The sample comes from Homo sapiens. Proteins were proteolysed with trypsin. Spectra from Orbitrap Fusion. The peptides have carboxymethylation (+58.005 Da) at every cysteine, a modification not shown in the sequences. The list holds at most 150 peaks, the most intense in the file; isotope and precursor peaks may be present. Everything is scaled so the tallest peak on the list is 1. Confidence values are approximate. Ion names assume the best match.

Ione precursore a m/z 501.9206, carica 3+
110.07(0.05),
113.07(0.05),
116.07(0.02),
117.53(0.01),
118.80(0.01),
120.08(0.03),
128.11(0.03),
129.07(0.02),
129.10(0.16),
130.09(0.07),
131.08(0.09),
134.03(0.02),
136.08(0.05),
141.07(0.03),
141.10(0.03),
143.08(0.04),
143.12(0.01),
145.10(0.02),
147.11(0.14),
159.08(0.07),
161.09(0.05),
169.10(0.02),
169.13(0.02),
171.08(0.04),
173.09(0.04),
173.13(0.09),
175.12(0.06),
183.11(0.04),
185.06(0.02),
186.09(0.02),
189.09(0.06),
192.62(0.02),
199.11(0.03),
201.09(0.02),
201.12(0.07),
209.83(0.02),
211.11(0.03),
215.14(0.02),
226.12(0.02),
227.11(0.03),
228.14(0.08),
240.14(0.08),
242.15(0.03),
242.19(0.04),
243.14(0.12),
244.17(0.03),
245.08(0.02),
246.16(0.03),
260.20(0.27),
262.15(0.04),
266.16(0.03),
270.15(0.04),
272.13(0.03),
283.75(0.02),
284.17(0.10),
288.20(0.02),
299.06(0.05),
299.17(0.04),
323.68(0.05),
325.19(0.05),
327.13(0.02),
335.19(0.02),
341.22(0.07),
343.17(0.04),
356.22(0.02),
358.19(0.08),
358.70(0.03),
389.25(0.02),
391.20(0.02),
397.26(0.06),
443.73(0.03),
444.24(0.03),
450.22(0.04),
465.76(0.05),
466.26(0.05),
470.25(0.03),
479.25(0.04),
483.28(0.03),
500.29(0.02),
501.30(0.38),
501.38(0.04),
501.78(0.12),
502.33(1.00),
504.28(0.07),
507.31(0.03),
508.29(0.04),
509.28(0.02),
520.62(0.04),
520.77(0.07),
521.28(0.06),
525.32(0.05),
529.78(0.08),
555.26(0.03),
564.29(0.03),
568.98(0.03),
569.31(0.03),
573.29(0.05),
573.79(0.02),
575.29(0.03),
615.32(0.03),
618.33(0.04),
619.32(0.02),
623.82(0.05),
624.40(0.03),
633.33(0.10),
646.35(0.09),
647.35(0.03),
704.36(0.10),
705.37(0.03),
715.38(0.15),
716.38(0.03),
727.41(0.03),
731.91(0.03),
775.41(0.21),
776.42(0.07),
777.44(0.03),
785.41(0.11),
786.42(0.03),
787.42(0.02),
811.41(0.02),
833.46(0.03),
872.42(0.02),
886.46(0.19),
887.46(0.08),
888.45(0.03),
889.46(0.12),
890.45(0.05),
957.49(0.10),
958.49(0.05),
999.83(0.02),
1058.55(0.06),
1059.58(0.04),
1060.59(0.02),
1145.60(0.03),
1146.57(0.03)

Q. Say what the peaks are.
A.
m/z 147.11: y1
m/z 284.17: y2
m/z 397.26: y3
m/z 525.32: y4
m/z 785.41: y6
m/z 886.46: y7
m/z 443.73: y7(2+)
m/z 957.49: y8
m/z 479.25: y8(2+)
m/z 1058.55: y9
m/z 529.78: y9(2+)
m/z 573.29: y10(2+)
m/z 623.82: y11(2+)
m/z 159.08: b2
m/z 129.10: y1-H2O
m/z 130.09: y1-NH3
m/z 266.16: y2-H2O
m/z 507.31: y4-H2O
m/z 508.29: y4-NH3
m/z 470.25: y8-H2O(2+)
m/z 520.77: y9-H2O(2+)
m/z 564.29: y10-H2O(2+)
m/z 141.07: b2-H2O
m/z 240.14: b3-H2O
m/z 131.08: a2
m/z 341.22: int VQL
m/z 110.07: imm. H
m/z 573.79: y10(2+) iso1
m/z 786.42: y6 iso1
m/z 787.42: y6 iso2
m/z 887.46: y7 iso1
m/z 958.49: y8 iso1

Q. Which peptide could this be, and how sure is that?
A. GTVTSTATCVQLHK [0.99]

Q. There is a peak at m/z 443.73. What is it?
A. Peak at m/z 443.73, assigned y7(2+): the last 7 residues (TCVQLHK), charge 2+.